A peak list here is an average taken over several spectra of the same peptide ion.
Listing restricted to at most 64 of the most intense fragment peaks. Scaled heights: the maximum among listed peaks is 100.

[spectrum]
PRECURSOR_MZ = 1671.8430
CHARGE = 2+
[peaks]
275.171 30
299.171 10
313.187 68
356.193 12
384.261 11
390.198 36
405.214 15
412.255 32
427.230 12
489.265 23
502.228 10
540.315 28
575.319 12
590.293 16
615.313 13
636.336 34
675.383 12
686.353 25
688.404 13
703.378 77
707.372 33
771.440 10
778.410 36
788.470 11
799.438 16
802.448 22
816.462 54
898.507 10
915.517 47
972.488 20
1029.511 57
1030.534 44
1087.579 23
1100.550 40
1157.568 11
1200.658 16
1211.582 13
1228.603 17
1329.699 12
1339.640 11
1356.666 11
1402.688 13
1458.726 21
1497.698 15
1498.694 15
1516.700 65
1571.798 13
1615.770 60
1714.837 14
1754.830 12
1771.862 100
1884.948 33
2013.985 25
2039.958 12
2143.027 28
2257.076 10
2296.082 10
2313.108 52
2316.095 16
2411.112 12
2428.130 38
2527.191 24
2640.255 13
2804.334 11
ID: IAQVQYLVDGLEEIGVVC[+57.0215]QQAGGHAAFVDAGK, probability 0.99
Mods: carbamidomethylation on C18 | Molecular formula: C147H232N40O47S | Calculated monoisotopic mass: 3341.6714 Da | Matched intensity: 80% | Source protein: Tryptophanase (tnaA, P0A853)
What each peak is: 275.171: y3, 390.198: y4, 489.265: y5, 636.336: y6, 707.372: y7, 778.410: y8, 972.488: y10, 1029.511: y11, 1100.550: y12, 1228.603: y13, 1356.666: y14, 1516.700: y15, 1615.770: y16, 1714.837: y17, 1771.862: y18, 1884.948: y19, 2013.985: y20, 2143.027: y21, 2313.108: y23, 2527.191: y25, 313.187: b3, 412.255: b4, 540.315: b5, 703.378: b6, 816.462: b7, 915.517: b8, 1087.579: b10, 1200.658: b11, 1329.699: b12, 1458.726: b13, 1211.582: y13-17, 1339.640: y14-17, 1498.694: y15-18, 1754.830: y18-17, 686.353: b6-17, 799.438: b7-17, 898.507: b8-17, 384.261: a4, 675.383: a6, 788.470: a7, 299.171: int AQV, 356.193: int QVQ, 405.214: int QYL, 427.230: int AQVQ

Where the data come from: The sample analysed here came from Escherichia coli. Fragmentation method: HCD.